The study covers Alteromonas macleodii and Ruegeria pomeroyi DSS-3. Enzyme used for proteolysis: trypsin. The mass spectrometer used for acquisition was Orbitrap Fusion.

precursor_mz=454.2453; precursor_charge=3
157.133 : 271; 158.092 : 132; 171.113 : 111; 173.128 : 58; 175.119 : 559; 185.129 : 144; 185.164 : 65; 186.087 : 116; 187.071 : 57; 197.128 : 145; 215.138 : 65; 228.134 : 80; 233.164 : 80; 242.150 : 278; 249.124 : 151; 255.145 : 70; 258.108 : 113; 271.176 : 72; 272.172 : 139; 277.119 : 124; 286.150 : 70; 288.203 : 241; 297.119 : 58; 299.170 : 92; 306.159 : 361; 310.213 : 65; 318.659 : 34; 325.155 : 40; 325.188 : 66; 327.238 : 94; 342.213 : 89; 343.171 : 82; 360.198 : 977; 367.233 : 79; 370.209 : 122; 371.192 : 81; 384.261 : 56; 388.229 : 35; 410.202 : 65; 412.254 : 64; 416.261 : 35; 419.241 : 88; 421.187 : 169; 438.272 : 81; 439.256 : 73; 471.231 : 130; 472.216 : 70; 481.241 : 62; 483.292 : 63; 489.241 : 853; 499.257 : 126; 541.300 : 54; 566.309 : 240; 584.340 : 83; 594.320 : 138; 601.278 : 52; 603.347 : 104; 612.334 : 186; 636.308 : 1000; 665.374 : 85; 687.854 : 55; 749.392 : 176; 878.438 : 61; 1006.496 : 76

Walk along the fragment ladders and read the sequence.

At charge 3+, a precursor m/z of 454.2453 gives a neutral mass of 1359.714 Da.

y series | from C-terminus | start H2O + H+ (19.018):
y1 175.119: +156.101 = R
y3 360.198: +185.079 = tentatively A + N, or G + Q, order unknown
y4 489.241: +129.043 = E
y5 636.308: +147.067 = F
y6 749.392: +113.084 = L/I
y7 878.438: +129.046 = E
y? 1006.496: +128.058 = tentatively Q, or A + G, order unknown
How far from the last y ion to MH+? 354.23 = a gap of unknown composition

b ladder from the N-terminus, baseline proton = 1.007:
b2 185.129: +184.122 = tentatively A + L/I, order unknown
b3 242.150: +57.021 = G
b5 412.254: +170.104 = tentatively A + V, or G + L/I, order unknown
b6 483.292: +71.038 = A
b7 612.334: +129.042 = E

The complement of y 1006.496 lies 113.08 from b 242.150: L/I
The complement of y 1006.496 lies 57.02 from b 412.254: G

These steps get as far as [184.122 Da]GLGAELFE[185.079 Da]R, leaving the gaps open. Any L could be I.

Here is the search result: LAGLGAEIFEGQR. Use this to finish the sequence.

184.122: LA, 184.121 by calculation
185.079: GQ, 185.080 by calculation
Whole peptide: calculated 1359.715 Da, measured 1359.714.

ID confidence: 99%
Fragment ions: 157.13 -> a2, 158.09 -> y1-NH3, 171.11 -> internal-GL, 175.12 -> y1, 185.13 -> b2, 186.09 -> internal-GQ, 187.07 -> internal-EG, 228.13 -> internal-GLG, 242.15 -> b3, 249.12 -> internal-FE-CO, 258.11 -> internal-GAE, 277.12 -> internal-FE, 286.15 -> y2-NH3, 299.17 -> internal-AGLG, 318.66 -> y5 2+, 343.17 -> y3-NH3, 360.20 -> y3, 371.19 -> internal-LGAE, 384.26 -> a5, 412.25 -> b5, 471.23 -> y4-H2O, 472.22 -> y4-NH3, 483.29 -> b6, 489.24 -> y4, 584.34 -> a7, 594.32 -> b7-H2O, 612.33 -> b7, 636.31 -> y5, 749.39 -> y6, 878.44 -> y7, 1006.50 -> y9